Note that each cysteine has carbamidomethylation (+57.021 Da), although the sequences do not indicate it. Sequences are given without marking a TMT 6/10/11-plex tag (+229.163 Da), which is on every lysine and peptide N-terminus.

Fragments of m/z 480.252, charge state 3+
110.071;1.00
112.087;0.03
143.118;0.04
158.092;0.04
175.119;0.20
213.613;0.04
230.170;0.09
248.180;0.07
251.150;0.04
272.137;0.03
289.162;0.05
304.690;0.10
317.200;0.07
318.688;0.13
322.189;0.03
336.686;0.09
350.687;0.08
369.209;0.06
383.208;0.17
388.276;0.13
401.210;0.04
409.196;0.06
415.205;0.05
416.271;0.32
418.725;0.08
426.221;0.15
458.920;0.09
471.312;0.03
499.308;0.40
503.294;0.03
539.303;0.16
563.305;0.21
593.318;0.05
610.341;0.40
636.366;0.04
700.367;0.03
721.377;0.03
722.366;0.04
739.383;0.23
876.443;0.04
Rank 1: SVM[Oxidation]HEALHNR - 99%
Modifications: oxidation on M3
Calculated mass: 1437.7350 Da
Intensity explained: 82%
Cleavages seen: 9 of 9
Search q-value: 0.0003
Protein match: Immunoglobulin heavy constant gamma 3 (IGHG3, P01860)
Organism: Homo sapiens
Measured neutral mass: 1437.734 Da
Termini: one end was not made by the enzyme
Order taken from the database: none
Peak identities:
110.071,imm. H
112.087,imm. R-NH3
158.092,y1-NH3
175.119,y1
213.613,y3^2+
230.170,whole tag
251.150,internal LH
272.137,y2-NH3
289.162,y2
317.200,b1
322.189,internal ALH
350.687,b4^2+
388.276,a2
409.196,y3-NH3
415.205,b5^2+
416.271,b2
426.221,y3
458.920,prec-CH4SO^3+
499.308,b3-CH4SO
539.303,y4
563.305,b3
593.318,y5-NH3
610.341,y5
636.366,b4-CH4SO
700.367,b4
721.377,y6-H2O
739.383,y6
876.443,y7

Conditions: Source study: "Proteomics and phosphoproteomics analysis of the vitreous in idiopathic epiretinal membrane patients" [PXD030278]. The sample was prepared from Homo sapiens. Sample conditions: material: vitreous humor. Proteins were digested with trypsin. Precursors were fragmented using HCD; instrument: Orbitrap Exploris 480.